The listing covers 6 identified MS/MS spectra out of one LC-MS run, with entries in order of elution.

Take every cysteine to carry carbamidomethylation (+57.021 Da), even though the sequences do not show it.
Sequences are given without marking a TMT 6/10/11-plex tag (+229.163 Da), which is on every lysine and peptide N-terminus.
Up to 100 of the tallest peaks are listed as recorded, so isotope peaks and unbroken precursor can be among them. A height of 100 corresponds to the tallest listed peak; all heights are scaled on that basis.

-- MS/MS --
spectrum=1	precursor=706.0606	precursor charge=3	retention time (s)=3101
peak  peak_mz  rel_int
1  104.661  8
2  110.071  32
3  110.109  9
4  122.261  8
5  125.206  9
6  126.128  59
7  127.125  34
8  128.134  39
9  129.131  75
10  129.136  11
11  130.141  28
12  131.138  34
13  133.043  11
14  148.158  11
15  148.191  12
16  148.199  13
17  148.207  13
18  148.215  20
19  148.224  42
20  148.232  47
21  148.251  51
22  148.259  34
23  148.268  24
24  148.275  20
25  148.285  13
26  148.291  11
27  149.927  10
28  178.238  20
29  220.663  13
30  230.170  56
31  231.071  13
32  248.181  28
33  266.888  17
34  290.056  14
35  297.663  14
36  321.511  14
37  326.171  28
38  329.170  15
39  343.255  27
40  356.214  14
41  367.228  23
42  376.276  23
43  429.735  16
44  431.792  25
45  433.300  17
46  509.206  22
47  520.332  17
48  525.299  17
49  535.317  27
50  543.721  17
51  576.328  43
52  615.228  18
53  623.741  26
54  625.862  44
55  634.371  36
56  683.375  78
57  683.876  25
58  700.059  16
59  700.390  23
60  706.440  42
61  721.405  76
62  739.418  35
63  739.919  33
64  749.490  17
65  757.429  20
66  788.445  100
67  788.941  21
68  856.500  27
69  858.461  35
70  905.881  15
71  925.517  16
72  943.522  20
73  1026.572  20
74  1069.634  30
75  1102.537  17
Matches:
1. LESPTVSTLTHSNSGK (prob. 99%)
Annotated peaks: 110.071 is imm(H); 126.128 is reporter ion; 127.125 is reporter ion; 128.134 is reporter ion; 129.131 is reporter ion; 129.136 is reporter ion; 130.141 is reporter ion; 131.138 is reporter ion; 230.170 is intact tag; 343.255 is b1; 376.276 is y1; 429.735 is y6(2+); 433.300 is y2; 520.332 is y3; 634.371 is y4; 700.059 is prec-H2O(3+); 700.390 is prec-NH3(3+); 721.405 is y5; 739.418 is b5-H2O; 757.429 is b5; 856.500 is b6; 858.461 is y6; 925.517 is b7-H2O; 943.522 is b7; 1026.572 is b8-H2O

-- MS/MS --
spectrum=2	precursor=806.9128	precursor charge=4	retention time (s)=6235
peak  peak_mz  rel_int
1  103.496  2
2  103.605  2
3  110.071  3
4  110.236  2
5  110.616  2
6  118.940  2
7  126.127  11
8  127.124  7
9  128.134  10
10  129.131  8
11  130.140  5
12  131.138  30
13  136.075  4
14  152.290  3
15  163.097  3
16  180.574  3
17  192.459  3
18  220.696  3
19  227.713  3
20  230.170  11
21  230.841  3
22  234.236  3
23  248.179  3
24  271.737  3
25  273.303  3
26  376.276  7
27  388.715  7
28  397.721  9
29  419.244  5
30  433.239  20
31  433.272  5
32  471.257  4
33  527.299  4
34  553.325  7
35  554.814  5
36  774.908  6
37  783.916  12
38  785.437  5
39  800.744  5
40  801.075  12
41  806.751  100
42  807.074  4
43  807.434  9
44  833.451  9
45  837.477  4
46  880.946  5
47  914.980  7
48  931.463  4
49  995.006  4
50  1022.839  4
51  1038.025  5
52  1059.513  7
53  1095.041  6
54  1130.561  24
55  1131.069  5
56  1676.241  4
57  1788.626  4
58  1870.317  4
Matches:
1. VHSPSGALEECYVTEIDQDKYAVR (prob. 90%)
Annotated peaks: 110.071 is imm(H); 126.127 is reporter ion; 127.124 is reporter ion; 128.134 is reporter ion; 129.131 is reporter ion; 130.140 is reporter ion; 131.138 is reporter ion; 136.075 is imm(Y); 230.170 is intact tag; 388.715 is b6-H2O(2+); 397.721 is b6(2+); 433.239 is b7(2+); 433.272 is y5(2+); 553.325 is b3; 554.814 is y7(2+); 774.908 is y11-H2O(2+); 783.916 is y11(2+); 833.451 is y12(2+); 914.980 is y13(2+); 995.006 is y14(2+); 1059.513 is y15(2+)

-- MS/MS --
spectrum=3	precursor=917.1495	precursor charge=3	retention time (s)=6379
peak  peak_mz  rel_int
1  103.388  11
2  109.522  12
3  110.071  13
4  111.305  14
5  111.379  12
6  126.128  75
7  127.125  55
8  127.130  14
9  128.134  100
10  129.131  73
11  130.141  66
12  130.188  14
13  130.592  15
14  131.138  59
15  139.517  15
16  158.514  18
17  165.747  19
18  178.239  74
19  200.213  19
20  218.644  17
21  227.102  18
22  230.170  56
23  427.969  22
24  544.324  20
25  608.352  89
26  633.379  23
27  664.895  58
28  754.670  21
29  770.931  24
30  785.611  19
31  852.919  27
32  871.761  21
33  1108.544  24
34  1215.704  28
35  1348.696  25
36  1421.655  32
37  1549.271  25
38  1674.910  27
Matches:
1. LEKEEQIPDGMCIDAEGK (prob. 90%)
Annotated peaks: 126.128 is reporter ion; 127.125 is reporter ion; 127.130 is reporter ion; 128.134 is reporter ion; 129.131 is reporter ion; 130.141 is reporter ion; 131.138 is reporter ion; 230.170 is intact tag; 544.324 is b5(2+); 608.352 is b6(2+); 633.379 is y4; 664.895 is b7(2+); 770.931 is b9(2+); 1215.704 is b6; 1421.655 is y11

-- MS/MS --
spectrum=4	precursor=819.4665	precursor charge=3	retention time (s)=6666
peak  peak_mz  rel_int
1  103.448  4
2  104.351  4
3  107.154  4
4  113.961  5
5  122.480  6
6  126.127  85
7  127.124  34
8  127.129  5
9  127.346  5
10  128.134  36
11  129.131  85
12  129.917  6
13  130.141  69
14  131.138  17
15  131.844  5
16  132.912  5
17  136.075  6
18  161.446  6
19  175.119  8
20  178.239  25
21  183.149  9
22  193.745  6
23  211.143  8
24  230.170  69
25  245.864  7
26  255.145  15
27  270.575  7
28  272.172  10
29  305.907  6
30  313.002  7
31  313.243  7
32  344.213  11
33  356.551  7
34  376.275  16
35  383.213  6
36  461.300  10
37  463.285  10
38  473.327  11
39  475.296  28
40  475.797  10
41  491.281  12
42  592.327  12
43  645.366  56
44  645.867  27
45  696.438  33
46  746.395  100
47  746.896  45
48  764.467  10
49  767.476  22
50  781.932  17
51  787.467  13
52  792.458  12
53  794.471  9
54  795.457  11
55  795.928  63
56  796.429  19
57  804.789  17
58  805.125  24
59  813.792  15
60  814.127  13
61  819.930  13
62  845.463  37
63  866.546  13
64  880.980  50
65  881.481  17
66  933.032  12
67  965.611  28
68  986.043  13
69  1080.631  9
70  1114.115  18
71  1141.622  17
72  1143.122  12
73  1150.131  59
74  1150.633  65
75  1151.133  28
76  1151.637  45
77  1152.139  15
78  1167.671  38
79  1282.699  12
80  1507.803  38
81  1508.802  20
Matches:
1. NFTKPQDSDVVAPLITPR (prob. 99%)
Annotated peaks: 126.127 is reporter ion; 127.124 is reporter ion; 127.129 is reporter ion; 128.134 is reporter ion; 129.131 is reporter ion; 130.141 is reporter ion; 131.138 is reporter ion; 175.119 is y1; 183.149 is int(PL-CO); 211.143 is int(PL); 230.170 is intact tag; 255.145 is y2-NH3; 272.172 is y2; 344.213 is b1; 463.285 is a2; 475.296 is b4(2+); 475.797 is b4(2+)+i; 491.281 is b2; 592.327 is b3; 645.366 is b7(2+); 645.867 is b7(2+)+i; 696.438 is y6; 746.395 is b9(2+); 746.896 is b9(2+)+i; 767.476 is y7; 795.928 is b10(2+); 796.429 is b10(2+)+i; 813.792 is prec-NH3(3+); 814.127 is prec-NH3(3+)+i; 845.463 is b11(2+); 866.546 is y8; 880.980 is b12(2+); 881.481 is b12(2+)+i; 933.032 is y15(2+); 965.611 is y9; 986.043 is b14(2+); 1080.631 is y10; 1167.671 is y11; 1282.699 is y12; 1507.803 is y14; 1508.802 is y14+i

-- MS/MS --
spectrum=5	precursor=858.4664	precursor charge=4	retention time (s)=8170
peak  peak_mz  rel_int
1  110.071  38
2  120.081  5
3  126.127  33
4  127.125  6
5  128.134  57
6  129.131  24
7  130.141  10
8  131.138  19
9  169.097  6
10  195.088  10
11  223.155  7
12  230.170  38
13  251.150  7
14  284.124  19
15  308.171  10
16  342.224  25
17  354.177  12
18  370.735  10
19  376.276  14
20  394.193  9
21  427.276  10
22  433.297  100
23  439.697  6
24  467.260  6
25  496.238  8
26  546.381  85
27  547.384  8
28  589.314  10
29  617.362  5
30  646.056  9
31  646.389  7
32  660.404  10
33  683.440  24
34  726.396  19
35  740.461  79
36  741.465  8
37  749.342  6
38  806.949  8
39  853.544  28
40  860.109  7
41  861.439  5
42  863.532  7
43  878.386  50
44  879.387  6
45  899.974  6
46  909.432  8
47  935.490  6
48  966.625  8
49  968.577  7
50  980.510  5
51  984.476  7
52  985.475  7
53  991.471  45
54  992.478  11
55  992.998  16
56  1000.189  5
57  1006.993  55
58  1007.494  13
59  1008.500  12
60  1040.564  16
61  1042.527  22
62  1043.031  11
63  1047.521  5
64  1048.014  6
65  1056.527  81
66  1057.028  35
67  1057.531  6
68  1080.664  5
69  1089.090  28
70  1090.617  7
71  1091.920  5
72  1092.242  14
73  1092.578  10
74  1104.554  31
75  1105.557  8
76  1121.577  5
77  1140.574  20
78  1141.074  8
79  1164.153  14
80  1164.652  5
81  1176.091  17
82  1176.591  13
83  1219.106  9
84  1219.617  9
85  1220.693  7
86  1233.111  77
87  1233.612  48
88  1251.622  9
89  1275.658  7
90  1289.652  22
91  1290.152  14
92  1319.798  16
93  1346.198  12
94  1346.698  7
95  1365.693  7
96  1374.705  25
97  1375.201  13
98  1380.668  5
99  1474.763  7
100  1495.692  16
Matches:
1. GSNTCELIFEDCKVPAANILGHLGK (prob. 99%)
Annotated peaks: 110.071 is imm(H); 120.081 is imm(F); 126.127 is reporter ion; 127.125 is reporter ion; 128.134 is reporter ion; 129.131 is reporter ion; 130.141 is reporter ion; 131.138 is reporter ion; 169.097 is int(PA); 195.088 is int(GH); 223.155 is int(HL-CO); 230.170 is intact tag; 251.150 is int(HL); 308.171 is int(LGH); 342.224 is y4(2+); 354.177 is int(PAAN); 370.735 is y5(2+); 376.276 is y1; 427.276 is y6(2+); 433.297 is y2; 467.260 is int(PAANI); 546.381 is y3; 547.384 is y3+i; 589.314 is b4; 617.362 is int(CKV); 646.056 is y14(3+); 646.389 is y14(3+)+i; 660.404 is y11(2+); 683.440 is y4; 740.461 is y5; 741.465 is y5+i; 749.342 is b5; 853.544 is y6; 878.386 is b6; 879.387 is b6+i; 966.625 is y7; 968.577 is y14(2+); 991.471 is b7; 992.478 is b7+i; 1000.189 is b23(3+); 1006.993 is b13(2+); 1007.494 is b13(2+)+i; 1047.521 is b14-H2O(2+); 1048.014 is b14-H2O(2+)+i; 1056.527 is b14(2+); 1057.028 is b14(2+)+i; 1057.531 is b14(2+)+2i; 1080.664 is y8; 1090.617 is y16(2+); 1104.554 is b8; 1105.557 is b8+i; 1140.574 is b16(2+); 1141.074 is b16(2+)+i; 1164.153 is y17(2+); 1164.652 is y17(2+)+i; 1176.091 is b17(2+); 1176.591 is b17(2+)+i; 1220.693 is y18(2+); 1233.111 is b18(2+); 1233.612 is b18(2+)+i; 1251.622 is b9; 1289.652 is b19(2+); 1290.152 is b19(2+)+i; 1319.798 is y11; 1346.198 is b20(2+); 1346.698 is b20(2+)+i; 1365.693 is b21-H2O(2+); 1374.705 is b21(2+); 1375.201 is b21(2+)+i; 1380.668 is b10; 1495.692 is b11

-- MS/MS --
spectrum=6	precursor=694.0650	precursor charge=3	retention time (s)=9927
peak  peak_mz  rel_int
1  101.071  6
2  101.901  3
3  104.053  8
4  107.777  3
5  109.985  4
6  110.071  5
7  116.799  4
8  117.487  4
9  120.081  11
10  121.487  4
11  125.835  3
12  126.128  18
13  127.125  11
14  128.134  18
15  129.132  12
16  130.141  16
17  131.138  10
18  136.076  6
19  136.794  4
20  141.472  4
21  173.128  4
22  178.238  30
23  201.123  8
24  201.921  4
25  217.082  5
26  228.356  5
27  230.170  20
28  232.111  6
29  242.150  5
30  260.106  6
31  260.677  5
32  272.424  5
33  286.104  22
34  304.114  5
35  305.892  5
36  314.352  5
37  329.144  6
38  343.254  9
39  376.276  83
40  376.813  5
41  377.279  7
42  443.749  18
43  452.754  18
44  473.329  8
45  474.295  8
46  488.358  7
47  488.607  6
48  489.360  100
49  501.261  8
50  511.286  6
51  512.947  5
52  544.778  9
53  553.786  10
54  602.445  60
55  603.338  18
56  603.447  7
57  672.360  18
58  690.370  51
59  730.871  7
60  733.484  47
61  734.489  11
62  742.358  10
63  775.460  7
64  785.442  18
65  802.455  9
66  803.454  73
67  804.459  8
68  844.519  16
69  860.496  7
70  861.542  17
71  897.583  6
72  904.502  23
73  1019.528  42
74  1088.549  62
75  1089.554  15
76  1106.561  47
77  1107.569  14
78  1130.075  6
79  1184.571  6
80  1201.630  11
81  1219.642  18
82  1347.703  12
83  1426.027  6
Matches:
1. LMESITDSLQMLIK (prob. 99%)
Annotated peaks: 101.071 is imm(Q); 104.053 is imm(M); 126.128 is reporter ion; 127.125 is reporter ion; 128.134 is reporter ion; 129.132 is reporter ion; 130.141 is reporter ion; 131.138 is reporter ion; 173.128 is int(SI-CO); 201.123 is int(SI); 217.082 is int(ES); 230.170 is intact tag; 232.111 is int(QM-CO); 242.150 is int(LQ); 260.106 is int(QM); 286.104 is int(TDS-H2O); 304.114 is int(TDS); 343.254 is b1; 376.276 is y1; 377.279 is y1+i; 474.295 is b2; 489.360 is y2; 602.445 is y3; 603.338 is b3; 603.447 is y3+i; 672.360 is b4-H2O; 690.370 is b4; 733.484 is y4; 734.489 is y4+i; 775.460 is a5; 785.442 is b5-H2O; 803.454 is b5; 804.459 is b5+i; 844.519 is y5-NH3; 861.542 is y5; 904.502 is b6; 1019.528 is b7; 1088.549 is b8-H2O; 1089.554 is b8-H2O+i; 1106.561 is b8; 1107.569 is b8+i; 1201.630 is b9-H2O; 1219.642 is b9; 1347.703 is b10

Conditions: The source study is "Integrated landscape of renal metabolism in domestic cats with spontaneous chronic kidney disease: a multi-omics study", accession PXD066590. Source organism: Felis catus. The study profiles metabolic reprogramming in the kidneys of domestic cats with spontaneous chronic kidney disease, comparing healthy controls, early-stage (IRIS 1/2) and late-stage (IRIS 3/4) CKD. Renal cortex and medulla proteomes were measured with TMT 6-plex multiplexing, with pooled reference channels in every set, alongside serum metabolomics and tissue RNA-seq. Recorded for this sample: material: kidney medulla. The digesting enzyme was trypsin. Spectra were acquired on Orbitrap Fusion Lumos.